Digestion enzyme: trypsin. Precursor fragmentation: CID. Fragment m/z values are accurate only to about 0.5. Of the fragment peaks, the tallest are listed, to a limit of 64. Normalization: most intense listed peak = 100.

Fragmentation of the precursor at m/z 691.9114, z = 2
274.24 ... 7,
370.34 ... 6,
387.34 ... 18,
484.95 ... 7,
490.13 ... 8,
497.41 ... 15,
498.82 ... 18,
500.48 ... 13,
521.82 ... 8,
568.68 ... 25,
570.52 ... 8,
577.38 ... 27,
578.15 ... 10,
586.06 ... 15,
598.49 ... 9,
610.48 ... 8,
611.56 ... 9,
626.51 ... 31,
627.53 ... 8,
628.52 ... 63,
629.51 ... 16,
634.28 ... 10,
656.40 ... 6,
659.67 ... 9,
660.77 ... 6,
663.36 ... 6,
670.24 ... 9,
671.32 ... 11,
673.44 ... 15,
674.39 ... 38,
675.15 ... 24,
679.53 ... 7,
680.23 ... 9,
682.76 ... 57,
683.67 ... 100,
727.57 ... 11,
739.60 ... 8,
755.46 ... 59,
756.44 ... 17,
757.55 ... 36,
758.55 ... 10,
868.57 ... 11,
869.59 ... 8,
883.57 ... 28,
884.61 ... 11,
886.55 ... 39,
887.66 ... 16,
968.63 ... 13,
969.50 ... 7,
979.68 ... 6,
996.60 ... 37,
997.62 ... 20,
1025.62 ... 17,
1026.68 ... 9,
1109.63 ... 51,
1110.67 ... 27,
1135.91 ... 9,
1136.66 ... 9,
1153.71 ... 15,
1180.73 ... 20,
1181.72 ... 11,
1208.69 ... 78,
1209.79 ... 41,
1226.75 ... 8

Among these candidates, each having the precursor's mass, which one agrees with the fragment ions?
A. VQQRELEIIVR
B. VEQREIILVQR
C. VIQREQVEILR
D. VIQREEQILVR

Best fit: D

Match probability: 0.99
Peak assignments:
1208.69 → b10
628.52 → y5
755.46 → b6
682.76 → parent-H2O(2+)
1109.63 → b9
1209.79 → b10+i
886.55 → y7
996.60 → b8
757.55 → y6
626.51 → b5
883.57 → b7
1110.67 → b9+i
1180.73 → a10
997.62 → b8+i
387.34 → y3
498.82 → b8(2+)
1025.62 → y8-NH3
756.44 → b6+i
887.66 → y7+i
629.51 → y5+i
497.41 → b4
1153.71 → y9-NH3
586.06 → y9(2+)
968.63 → a8
500.48 → y4
868.57 → y7-H2O
884.61 → b7+i
758.55 → y6+i
1026.68 → y8-NH3+i
521.82 → y8(2+)
627.53 → b5+i
610.48 → y5-H2O
739.60 → y6-H2O
274.24 → y2
979.68 → b8-NH3